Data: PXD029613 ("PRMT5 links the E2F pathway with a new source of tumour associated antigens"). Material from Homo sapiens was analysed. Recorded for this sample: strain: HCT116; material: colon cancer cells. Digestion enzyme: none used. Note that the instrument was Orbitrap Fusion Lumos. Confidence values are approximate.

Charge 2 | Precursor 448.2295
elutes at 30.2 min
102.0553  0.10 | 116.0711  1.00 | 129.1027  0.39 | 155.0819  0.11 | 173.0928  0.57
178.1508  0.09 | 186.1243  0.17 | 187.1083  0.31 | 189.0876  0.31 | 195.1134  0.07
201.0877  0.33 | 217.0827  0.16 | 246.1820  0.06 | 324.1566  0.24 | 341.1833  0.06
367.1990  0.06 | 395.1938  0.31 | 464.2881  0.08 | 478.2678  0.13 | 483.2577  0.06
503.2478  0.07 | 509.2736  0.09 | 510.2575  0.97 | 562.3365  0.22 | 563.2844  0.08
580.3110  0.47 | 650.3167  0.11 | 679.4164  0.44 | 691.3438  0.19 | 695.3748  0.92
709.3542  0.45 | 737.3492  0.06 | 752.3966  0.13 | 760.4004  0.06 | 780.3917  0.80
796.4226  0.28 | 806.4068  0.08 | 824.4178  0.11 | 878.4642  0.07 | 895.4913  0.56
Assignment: AEGKPPEAP
Chance of being right: 99%
Competing matches: none close
Modified residues: none | Elemental formula: C39H62N10O14 | Precursor mass error: -0.3 ppm | Share of listed intensity explained: 68% | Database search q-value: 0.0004 | Source protein: Methionine--tRNA ligase, cytoplasmic (MARS1, P56192) | Position in protein: 886-894 | Species: Homo sapiens | Observed mass: 894.444 Da | Residues the ladder does not order: G3-K4
What each peak is:
102.0553  0.10 <Imm-E> | 116.0711  1.00 <y1> | 129.1027  0.39 <n/a> | 155.0819  0.11 <n/a> | 173.0928  0.57 <a2>
178.1508  0.09 <n/a> | 186.1243  0.17 <GK internal> | 187.1083  0.31 <y2> | 189.0876  0.31 <n/a> | 195.1134  0.07 <PP internal>
201.0877  0.33 <b2> | 217.0827  0.16 <n/a> | 246.1820  0.06 <n/a> | 324.1566  0.24 <PPE internal> | 341.1833  0.06 <n/a>
367.1990  0.06 <n/a> | 395.1938  0.31 <y4-H2O> | 464.2881  0.08 <n/a> | 478.2678  0.13 <n/a> | 483.2577  0.06 <b5>
503.2478  0.07 <n/a> | 509.2736  0.09 <n/a> | 510.2575  0.97 <y5> | 562.3365  0.22 <n/a> | 563.2844  0.08 <b6-NH3>
580.3110  0.47 <b6> | 650.3167  0.11 <n/a> | 679.4164  0.44 <n/a> | 691.3438  0.19 <b7-H2O> | 695.3748  0.92 <y7>
709.3542  0.45 <b7> | 737.3492  0.06 <n/a> | 752.3966  0.13 <a8> | 760.4004  0.06 <n/a> | 780.3917  0.80 <b8>
796.4226  0.28 <n/a> | 806.4068  0.08 <y8-H2O> | 824.4178  0.11 <y8> | 878.4642  0.07 <n/a> | 895.4913  0.56 <n/a>